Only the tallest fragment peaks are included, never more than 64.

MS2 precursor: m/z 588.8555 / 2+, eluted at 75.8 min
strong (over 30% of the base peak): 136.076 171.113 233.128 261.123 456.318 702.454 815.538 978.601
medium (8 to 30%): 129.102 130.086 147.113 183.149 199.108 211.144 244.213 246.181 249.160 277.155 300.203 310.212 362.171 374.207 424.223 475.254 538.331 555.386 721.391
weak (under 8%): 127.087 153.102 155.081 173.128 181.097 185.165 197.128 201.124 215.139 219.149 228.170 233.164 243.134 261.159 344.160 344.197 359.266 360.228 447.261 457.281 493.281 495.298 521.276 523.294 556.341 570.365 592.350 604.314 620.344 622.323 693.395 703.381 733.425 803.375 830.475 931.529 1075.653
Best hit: TPYLFVPIVK
Probability: 99%
Modified residues: none
Elemental formula: C60H93N11O13
Calculated mass: 1175.6954 Da
Error: +0.9 ppm
Bond coverage: 9 of 9
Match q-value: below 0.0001
Protein: Long-chain-fatty-acid--CoA ligase, putative (EHI_127830, C4M520)
Observed mass: 1175.696 Da
Peaks accounted for: 129.102 y1-H2O; 130.086 y1-NH3; 136.076 immonium Y; 147.113 y1; 171.113 a2; 181.097 b2-H2O; 183.149 PI-CO internal; 197.128 VP internal; 199.108 b2; 211.144 PI internal; 228.170 y2-H2O; 233.128 PY-CO internal; 233.164 LF-CO internal; 246.181 y2; 249.160 YL-CO internal; 261.123 PY internal; 261.159 LF internal; 277.155 YL internal; 310.212 VPI internal; 344.160 b3-H2O; 344.197 FVP internal; 359.266 y3; 360.228 LFV internal; 362.171 b3; 374.207 PYL internal; 424.223 YLF internal; 447.261 a4; 456.318 y4; 457.281 LFVP internal; 475.254 b4; 521.276 PYLF internal; 523.294 YLFV internal; 538.331 y9 2+; 555.386 y5; 604.314 b5-H2O; 620.344 PYLFV internal; 622.323 b5; 693.395 a6; 702.454 y6; 703.381 b6-H2O; 721.391 b6; 815.538 y7; 931.529 b8; 978.601 y8; 1075.653 y9

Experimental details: Species of origin: Entamoeba histolytica HM-1:IMSS. Sample details: strain: HM-1:IMSS; material: trophozoites; genotype: empty vector (pEhEx-HA mock); treatment: DSP crosslinking; medium: BIS medium; extract: anti-HA co-immunoprecipitation eluate. Proteins were cut into peptides with trypsin. Run on Orbitrap Fusion Lumos.